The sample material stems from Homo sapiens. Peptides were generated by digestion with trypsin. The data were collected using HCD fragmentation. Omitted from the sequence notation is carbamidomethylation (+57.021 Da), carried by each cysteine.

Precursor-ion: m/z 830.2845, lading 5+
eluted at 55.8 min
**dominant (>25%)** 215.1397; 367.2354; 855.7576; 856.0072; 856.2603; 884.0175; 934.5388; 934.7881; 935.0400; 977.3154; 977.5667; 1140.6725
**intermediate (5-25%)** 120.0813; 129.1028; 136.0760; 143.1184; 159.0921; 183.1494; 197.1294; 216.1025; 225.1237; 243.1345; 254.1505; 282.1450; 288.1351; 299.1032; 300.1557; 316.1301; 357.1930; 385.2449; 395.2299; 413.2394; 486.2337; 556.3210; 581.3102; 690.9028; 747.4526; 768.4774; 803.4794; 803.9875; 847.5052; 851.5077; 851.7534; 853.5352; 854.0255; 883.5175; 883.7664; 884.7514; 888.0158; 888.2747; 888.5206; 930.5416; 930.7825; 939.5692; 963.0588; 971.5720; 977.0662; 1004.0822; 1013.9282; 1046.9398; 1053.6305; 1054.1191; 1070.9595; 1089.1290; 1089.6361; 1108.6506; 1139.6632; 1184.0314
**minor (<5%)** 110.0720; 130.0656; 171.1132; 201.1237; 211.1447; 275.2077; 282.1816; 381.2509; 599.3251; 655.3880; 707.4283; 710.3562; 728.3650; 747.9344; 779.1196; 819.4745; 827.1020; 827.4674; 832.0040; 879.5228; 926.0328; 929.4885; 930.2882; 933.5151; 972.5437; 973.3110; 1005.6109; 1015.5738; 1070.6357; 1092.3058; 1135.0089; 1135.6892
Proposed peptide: ELGIWEPLAVKLQTYKTAVETAVLLLRIDDIVSGHKK
ID confidence: probable
Theoretical neutral mass: 4146.3457 Da | Mass error: +9.7 ppm | Share of listed intensity explained: 31% | Protein match: T-complex protein 1 subunit gamma (CCT3, P49368) | Location: 492-528 | Order not fixed by the main ion series: E1-L2, P7-L8, K11-L12, Q13-K16, T21-A22, L26-D30, S33-H35
Peak identities:
- imm H, 110.0720
- y1-H2O, 129.1028
- imm Y, 136.0760
- imm W, 159.0921
- a2, 215.1397
- b2-H2O, 225.1237
- b2, 243.1345
- y2, 275.2077
- b3-H2O, 282.1450
- internal PLA, 282.1816
- b3, 300.1557
- internal GIW, 357.1930
- internal PLAV, 381.2509
- a4, 385.2449
- b4-H2O, 395.2299
- b4, 413.2394
- internal GIWE, 486.2337
- y5, 556.3210
- b5-H2O, 581.3102
- b5, 599.3251
- y6, 655.3880
- y12^2, 690.9028
- b6-H2O, 710.3562
- b6, 728.3650
- y13^2, 747.4526
- y7, 768.4774
- y14^2, 803.9875
- y15^2, 853.5352
- y17-H2O^2, 930.5416
- y25^3, 933.5151
- y17^2, 939.5692
- y18^2, 1004.0822
- y27^3, 1013.9282
- y28^3, 1046.9398
- y19^2, 1053.6305
- y29^3, 1070.6357
- y20^2, 1089.1290
- y20^2 13C, 1089.6361
- y21^2, 1139.6632
- y31^3, 1140.6725